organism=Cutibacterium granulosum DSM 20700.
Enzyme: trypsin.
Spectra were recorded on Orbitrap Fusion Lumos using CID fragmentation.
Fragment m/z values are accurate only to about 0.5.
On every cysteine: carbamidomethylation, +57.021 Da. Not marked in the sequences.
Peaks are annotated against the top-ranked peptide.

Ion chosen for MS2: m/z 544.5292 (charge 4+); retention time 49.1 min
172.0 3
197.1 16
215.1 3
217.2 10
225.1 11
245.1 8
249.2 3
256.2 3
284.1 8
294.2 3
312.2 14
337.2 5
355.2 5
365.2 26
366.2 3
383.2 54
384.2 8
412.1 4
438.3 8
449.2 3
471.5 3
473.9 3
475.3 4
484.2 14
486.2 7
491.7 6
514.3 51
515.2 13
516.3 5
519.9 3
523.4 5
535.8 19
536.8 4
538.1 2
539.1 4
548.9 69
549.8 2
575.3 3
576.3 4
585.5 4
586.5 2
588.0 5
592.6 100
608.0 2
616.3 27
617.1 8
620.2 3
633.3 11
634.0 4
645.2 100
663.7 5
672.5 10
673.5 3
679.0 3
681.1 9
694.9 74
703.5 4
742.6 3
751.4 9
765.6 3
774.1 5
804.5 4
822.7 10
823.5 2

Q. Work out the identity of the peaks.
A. [(475.3, "y4"), (703.5, "y6 +LD"), (804.5, "y7 +T"), (535.8, "y9^2+ +QH"), (681.1, "y11^2+ +QY"), (774.1, "y12^2+ +W"), (822.7, "y13^2+ +P"), (548.9, "y13^3+"), (592.6, "y14^3+ +M"), (616.3, "y15^3+ +A"), (645.2, "y16^3+ +S"), (225.1, "b2-H2O"), (312.2, "b3-H2O"), (383.2, "b4-H2O"), (514.3, "b5-H2O"), (215.1, "a2"), (384.2, "b4-H2O M+1"), (515.2, "b5-H2O M+1")]

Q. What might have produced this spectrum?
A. EISAMPWQYQHTLDSIKK (0.99)

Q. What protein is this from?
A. Delta-aminolevulinic acid dehydratase (L860_00420, A0A9X5LVK6), residues 30 to 47.

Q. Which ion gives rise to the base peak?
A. You are looking at y16^3+ at m/z 645.2, which corresponds to the last 16 residues (SAMPWQYQHTLDSIKK), charge 3+.

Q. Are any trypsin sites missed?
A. Count: 1. Location: after K17.

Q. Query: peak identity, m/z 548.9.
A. m/z 548.9 is labelled y13^3+, which refers to the last 13 residues (PWQYQHTLDSIKK), charge 3+.